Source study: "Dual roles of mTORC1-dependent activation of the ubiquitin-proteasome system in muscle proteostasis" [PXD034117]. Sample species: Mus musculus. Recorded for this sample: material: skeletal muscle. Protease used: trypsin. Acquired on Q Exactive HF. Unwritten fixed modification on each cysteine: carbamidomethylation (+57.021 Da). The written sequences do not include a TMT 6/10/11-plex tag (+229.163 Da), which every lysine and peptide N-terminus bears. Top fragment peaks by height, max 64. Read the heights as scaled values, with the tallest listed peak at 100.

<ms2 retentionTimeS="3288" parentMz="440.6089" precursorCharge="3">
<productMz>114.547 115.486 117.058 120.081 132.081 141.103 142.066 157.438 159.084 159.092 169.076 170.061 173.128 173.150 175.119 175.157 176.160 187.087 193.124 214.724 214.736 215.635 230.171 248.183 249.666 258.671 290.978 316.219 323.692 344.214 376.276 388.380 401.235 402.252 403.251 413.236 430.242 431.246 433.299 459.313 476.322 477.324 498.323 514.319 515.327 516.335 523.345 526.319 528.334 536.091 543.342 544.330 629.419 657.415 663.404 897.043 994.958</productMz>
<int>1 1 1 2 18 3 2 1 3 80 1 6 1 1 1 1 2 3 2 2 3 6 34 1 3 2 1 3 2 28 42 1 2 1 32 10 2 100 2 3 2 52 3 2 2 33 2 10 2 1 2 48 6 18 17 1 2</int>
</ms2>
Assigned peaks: 159.092: imm. W, 230.171: tag ion, 316.219: a1, 323.692: y3-NH3^2+, 344.214: b1, 376.276: y1, 403.251: a2, 413.236: b2-H2O, 431.246: b2, 459.313: y2-H2O, 477.324: y2, 516.335: a3, 526.319: b3-H2O, 544.330: b3, 629.419: a4, 657.415: b4, 663.404: y3
Matches:
  NSILWTK, almost certain
Theoretical neutral mass: 1318.8015 Da
Error: +2.6 ppm
Backbone bonds with an ion: 6 of 6
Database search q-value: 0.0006
Species: Mus musculus
Observed mass: 1318.805 Da